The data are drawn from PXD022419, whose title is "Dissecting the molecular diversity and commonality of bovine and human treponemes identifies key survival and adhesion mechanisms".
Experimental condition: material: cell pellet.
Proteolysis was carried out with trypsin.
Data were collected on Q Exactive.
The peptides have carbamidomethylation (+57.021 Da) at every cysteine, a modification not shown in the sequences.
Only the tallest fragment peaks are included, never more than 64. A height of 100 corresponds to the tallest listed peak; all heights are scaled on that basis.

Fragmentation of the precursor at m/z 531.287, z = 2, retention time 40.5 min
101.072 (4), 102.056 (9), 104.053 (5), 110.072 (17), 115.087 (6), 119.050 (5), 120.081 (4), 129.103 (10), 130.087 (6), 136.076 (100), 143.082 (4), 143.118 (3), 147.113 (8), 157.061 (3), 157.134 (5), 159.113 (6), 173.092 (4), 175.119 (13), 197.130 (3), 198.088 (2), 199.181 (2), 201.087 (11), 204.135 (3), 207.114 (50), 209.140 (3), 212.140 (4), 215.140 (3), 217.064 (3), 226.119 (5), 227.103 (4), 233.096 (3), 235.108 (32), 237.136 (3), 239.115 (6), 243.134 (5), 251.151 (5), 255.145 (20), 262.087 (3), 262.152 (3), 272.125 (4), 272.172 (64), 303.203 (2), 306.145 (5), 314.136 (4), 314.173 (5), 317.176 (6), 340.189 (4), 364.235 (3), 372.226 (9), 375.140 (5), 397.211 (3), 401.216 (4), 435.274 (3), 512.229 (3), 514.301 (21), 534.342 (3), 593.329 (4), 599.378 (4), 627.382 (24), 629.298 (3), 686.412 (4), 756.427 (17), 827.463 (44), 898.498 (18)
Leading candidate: YAAEILEPR
Certainty: 99%
Elemental formula: C48H76N12O15
Matched intensity: 72%
Bonds covered: 8 of 8
Identified fragments:
175.12 → y1
272.17 → y2
401.22 → y3
514.30 → y4
627.38 → y5
756.43 → y6
827.46 → y7
898.50 → y8
235.11 → b2
306.15 → b3
255.15 → y2-NH3
207.11 → a2
115.09 → internal AA-CO
143.08 → internal AA
173.09 → internal AE-CO
201.09 → internal AE
215.14 → internal EI-CO
227.10 → internal EP
243.13 → internal EI
272.13 → internal AAE
314.17 → internal AEI
340.19 → internal LEP
102.06 → Imm-E
136.08 → Imm-Y